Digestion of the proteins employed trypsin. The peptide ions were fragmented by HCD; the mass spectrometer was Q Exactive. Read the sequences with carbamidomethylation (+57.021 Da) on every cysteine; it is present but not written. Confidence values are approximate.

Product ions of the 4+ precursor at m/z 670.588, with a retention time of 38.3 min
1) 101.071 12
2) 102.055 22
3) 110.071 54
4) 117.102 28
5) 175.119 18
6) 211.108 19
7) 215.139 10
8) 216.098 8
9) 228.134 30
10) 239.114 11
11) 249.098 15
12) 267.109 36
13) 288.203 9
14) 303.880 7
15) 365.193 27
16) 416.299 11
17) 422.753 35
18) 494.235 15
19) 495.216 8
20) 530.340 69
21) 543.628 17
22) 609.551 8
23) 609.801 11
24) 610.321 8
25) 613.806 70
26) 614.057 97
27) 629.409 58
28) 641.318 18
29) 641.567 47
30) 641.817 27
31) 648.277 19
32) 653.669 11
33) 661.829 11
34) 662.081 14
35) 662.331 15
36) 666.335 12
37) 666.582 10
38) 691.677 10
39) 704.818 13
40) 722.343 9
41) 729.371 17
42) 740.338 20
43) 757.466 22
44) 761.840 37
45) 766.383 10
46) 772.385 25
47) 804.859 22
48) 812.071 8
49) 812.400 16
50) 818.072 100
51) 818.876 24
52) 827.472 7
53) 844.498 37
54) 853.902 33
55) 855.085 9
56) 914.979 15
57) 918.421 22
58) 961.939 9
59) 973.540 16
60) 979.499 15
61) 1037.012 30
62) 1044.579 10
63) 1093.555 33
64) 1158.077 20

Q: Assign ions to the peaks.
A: y1 175.119; y2 288.203; y3 416.299; y4 530.340; y5 629.409; y6 757.466; y7 844.498; y7++ 422.753; y8 973.540; y9 1044.579; y14+++ 543.628; y16++ 914.979; y16+++ 610.321; y17++ 979.499; y18++ 1037.012; y18+++ 691.677; y19++ 1093.555; y19+++ 729.371; y20++ 1158.077; y20+++ 772.385; y21+++ 818.072; y21++++ 613.806; b2 228.134; b3 365.193; b4 494.235; b6 722.343; b13++ 761.840; b15++ 853.902; b16++ 918.421; b17++ 961.939; y7-NH3 827.472; b2-NH3 211.108; prec-NH3++++ 666.335; int SQ 216.098; int HE-CO 239.114; int HE-H2O 249.098; int HE 267.109; int HELD 495.216; imm Q 101.071; imm E 102.055; imm H 110.071; y21++++ iso1 614.057; prec-NH3++++ iso1 666.582

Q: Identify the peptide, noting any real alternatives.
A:
1) VQHELDEAEERADIAESQVNKLR (99%)